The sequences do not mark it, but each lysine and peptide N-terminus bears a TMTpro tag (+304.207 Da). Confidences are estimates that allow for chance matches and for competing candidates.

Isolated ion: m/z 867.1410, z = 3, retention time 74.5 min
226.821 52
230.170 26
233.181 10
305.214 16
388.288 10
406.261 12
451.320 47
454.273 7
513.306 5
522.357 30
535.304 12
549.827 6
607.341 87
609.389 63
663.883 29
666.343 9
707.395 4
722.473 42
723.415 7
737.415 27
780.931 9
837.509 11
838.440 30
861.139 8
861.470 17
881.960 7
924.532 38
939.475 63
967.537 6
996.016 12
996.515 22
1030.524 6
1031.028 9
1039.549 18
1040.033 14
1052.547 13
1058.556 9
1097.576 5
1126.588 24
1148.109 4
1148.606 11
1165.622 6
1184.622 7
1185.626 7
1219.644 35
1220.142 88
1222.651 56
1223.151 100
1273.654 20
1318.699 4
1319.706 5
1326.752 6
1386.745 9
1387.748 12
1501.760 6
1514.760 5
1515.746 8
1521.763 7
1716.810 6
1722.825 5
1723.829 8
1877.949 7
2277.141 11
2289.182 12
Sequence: TEMKDIFSDSDISAK
ID confidence: 0.99
PTMs: only the fixed ones; Calculated mass: 2598.4033 Da; Mass error: -0.8 ppm; Matched intensity: 56%; Backbone bonds with an ion: 14 of 14; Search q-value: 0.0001; Protein's organism: Bdellovibrio bacteriovorus; Residues the ladder does not order: none
Annotation: 305.214 (whole tag), 406.261 (b1), 451.320 (y1), 522.357 (y2), 535.304 (b2), 549.827 (b4++), 607.341 (b5++), 609.389 (y3), 663.883 (b6++), 666.343 (b3), 722.473 (y4), 737.415 (b7++), 780.931 (b8++), 838.440 (b9++), 861.139 (precursor-H2O+++), 861.470 (precursor-NH3+++), 881.960 (b10++), 924.532 (y6), 939.475 (b11++), 967.537 (y12++), 996.016 (b12++), 996.515 (b12++ iso1), 1030.524 (b13-H2O++), 1031.028 (b13-NH3++), 1039.549 (y7), 1097.576 (y14++), 1126.588 (y8), 1273.654 (y9), 1326.752 (b6), 1386.745 (y10), 1387.748 (y10 iso1), 1501.760 (y11), 1877.949 (b11)

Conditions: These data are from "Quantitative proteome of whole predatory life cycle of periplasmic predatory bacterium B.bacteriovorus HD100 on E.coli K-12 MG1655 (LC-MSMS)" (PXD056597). The origin of the sample is Bdellovibrio bacteriovorus HD100. Digestion enzyme: trypsin. For these measurements the instrument was Orbitrap Fusion Lumos.